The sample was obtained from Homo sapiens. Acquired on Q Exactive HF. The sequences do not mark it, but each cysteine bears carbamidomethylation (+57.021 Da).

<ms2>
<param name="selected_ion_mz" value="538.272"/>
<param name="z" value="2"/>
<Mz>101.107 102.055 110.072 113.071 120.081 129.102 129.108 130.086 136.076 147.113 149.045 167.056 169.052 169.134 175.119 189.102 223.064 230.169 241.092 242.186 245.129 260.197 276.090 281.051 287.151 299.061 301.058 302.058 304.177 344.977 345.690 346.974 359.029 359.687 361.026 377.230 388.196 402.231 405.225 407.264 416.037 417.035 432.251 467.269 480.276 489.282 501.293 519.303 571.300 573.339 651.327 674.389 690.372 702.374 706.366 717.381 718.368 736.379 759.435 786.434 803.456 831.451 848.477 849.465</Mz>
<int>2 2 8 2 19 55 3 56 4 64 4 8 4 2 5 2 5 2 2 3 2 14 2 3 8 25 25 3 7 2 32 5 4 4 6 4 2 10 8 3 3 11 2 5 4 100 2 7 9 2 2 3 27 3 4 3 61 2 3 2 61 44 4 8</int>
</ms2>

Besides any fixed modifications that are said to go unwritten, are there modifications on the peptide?
Yes, namely phosphorylation on S5.

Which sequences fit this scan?
FRTPS[+79.9663]FLK
Certainty: 95%

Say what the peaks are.
101.107: imm K
120.081: imm F
129.102: y1-18
130.086: y1-17
147.113: y1
242.186: y2-18
260.197: y2
287.151: b2-17
304.177: b2
359.687: b6-98(2+)
377.230: a3
388.196: b3-17
405.225: b3
407.264: y3
489.282: prec-98(2+)
571.300: b5-98
573.339: y5-98
674.389: y6-98
718.368: b6-98
831.451: b7-98